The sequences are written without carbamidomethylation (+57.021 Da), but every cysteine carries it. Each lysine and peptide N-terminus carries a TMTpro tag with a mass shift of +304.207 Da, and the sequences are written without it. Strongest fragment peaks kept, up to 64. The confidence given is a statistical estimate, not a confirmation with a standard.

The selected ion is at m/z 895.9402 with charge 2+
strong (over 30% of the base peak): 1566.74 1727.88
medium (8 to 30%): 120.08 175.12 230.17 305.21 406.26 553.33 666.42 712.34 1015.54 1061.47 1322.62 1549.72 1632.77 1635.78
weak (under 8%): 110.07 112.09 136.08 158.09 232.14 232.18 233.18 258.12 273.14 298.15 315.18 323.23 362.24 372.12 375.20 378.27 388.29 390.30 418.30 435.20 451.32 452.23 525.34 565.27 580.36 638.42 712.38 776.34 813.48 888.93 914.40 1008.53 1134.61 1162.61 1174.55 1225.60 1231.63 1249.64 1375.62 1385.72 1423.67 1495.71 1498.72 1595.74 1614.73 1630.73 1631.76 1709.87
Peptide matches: {"TFIFSDFSYM[+15.9949]GR": "very strong"}
Calculated mass: 1789.8670 Da; Precursor error: -0.6 ppm; Intensity explained: 32%; Backbone bonds with an ion: 9 of 11; Source protein: Tryptophan--tRNA ligase, cytoplasmic (WARS, A0A9F2R1J9); Residues: 235-246; Taxon: Python bivittatus; Stretches of unproven order: S5-D6, Y9-M10
Peaks accounted for:
- immonium R-NH3, 112.09
- immonium F, 120.08
- immonium Y, 136.08
- y1-NH3+, 158.09
- y1+, 175.12
- y2+, 232.14
- whole tag, 305.21
- y3-CH4SO+, 315.18
- a1+, 378.27
- b1+, 406.26
- a2+, 525.34
- b2+, 553.33
- y5-CH4SO+, 565.27
- a3+, 638.42
- b3+, 666.42
- y6-CH4SO+, 712.34
- y6+, 776.34
- b4+, 813.48
- y8-CH4SO+, 914.40
- b6+, 1015.54
- y9-CH4SO+, 1061.47
- a7+, 1134.61
- b7+, 1162.61
- y10-CH4SO+, 1174.55
- b8-H2O+, 1231.63
- b8+, 1249.64

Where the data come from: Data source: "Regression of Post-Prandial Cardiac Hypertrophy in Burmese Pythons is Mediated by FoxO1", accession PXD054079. Derived from Python bivittatus. Sample details: material: heart ventricle tissue; mixed: pooled feeding timepoints (TMT multiplex). Proteins were subjected to digestion with trypsin. For these measurements the instrument was Q Exactive HF-X. Fragment peaks have been charge-reduced to 1+ wherever their charge could be determined.